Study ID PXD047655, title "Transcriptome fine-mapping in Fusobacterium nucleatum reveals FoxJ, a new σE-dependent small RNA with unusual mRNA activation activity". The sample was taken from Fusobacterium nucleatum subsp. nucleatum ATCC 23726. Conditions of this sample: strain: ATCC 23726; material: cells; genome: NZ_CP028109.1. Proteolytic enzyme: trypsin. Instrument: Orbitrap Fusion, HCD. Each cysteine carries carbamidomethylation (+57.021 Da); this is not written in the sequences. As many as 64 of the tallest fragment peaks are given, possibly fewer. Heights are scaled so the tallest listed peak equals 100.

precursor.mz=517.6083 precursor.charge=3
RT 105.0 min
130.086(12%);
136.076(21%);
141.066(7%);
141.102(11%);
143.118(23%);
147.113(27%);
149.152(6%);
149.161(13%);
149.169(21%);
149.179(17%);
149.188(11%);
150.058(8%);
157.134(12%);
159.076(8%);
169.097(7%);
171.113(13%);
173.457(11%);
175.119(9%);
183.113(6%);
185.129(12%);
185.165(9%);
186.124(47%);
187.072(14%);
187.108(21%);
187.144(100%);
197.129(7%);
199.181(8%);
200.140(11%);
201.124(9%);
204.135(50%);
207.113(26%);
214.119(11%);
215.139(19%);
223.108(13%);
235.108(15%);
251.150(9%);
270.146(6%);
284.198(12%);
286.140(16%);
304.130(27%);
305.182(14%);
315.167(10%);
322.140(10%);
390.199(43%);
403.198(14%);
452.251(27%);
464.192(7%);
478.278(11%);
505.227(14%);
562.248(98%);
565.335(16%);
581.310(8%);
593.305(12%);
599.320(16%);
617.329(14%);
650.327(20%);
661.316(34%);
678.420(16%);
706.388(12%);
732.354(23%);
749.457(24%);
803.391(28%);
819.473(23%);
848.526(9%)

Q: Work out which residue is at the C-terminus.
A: Lysine (K).

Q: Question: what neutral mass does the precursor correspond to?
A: Using (m/z − 1.00728) × 3, the mass is 1549.803 Da.

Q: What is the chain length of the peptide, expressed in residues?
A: It contains 16 residues.

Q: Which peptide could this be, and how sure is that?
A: TISFSVLAAVGDGEGK
Confidence: very high, 99%

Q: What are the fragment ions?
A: y1-NH3 130.086 | int(AV-CO) 143.118 | y1 147.113 | int(LA-CO) 157.134 | int(GE-CO) 159.076 | int(AV) 171.113 | int(IS-H2O) 183.113 | int(LA) 185.129 | y2-H2O 186.124 | int(GE) 187.072 | y2-NH3 187.108 | a2 187.144 | b2-H2O 197.129 | int(IS) 201.124 | y2 204.135 | int(SF-CO) 207.113 | b2 215.139 | int(SF) 235.108 | int(VLA) 284.198 | int(SFS-H2O) 304.130 | y3-H2O 315.167 | int(SFS) 322.140 | y4 390.199 | y5 505.227 | y6 562.248 | b6-H2O 617.329 | y7 661.316 | y8 732.354 | y9 803.391

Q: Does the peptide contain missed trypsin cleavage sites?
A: Count: 0.